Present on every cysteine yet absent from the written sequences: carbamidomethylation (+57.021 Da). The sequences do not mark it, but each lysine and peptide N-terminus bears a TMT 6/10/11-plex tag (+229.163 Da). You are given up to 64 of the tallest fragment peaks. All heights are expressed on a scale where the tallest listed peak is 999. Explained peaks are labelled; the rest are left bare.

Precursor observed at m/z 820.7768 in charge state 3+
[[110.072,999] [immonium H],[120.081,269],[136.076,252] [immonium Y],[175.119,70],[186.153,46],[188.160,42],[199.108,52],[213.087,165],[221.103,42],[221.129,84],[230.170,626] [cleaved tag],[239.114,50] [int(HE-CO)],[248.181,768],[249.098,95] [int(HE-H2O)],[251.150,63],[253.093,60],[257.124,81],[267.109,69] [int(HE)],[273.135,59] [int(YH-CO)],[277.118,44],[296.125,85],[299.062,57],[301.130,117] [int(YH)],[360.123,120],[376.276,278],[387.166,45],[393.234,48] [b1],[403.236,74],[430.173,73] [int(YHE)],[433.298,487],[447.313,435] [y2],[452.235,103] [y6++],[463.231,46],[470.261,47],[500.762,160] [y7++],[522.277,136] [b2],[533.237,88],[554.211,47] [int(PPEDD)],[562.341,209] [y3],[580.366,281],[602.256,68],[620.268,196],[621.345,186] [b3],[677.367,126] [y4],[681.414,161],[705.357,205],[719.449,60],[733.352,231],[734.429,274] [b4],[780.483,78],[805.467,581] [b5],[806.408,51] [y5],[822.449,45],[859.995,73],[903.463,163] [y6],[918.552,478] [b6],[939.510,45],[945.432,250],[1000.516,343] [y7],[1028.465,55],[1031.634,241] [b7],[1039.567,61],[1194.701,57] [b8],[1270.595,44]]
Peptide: YEVLALLYHEPPEDDKA
ID confidence: confident
Other possibilities: none
Modified residues: only the fixed ones
Cleavages seen: 14 of 16
Protein match: Calsequestrin-1 (Casq1, O09165)
Position in protein: 64-80
Taxon: Mus musculus
Observed mass: 2459.309 Da
Peptide ends: one end was not made by the enzyme

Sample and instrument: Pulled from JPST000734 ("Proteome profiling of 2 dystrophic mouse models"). Source organism: Mus musculus. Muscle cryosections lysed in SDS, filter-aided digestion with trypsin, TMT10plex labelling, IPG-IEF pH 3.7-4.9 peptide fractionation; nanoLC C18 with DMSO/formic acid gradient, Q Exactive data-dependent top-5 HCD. Sample conditions: strain: C57BL/6 background; material: tibialis anterior muscle; health: mixed: healthy and Duchenne muscular dystrophy models; time: 16 weeks of age; multiplexed genotypes: wild type, mdx, mdx52 (3 mice each); fraction: IEF fraction 32. Proteolysis was carried out with trypsin. Fragmentation: HCD; instrument: Q Exactive.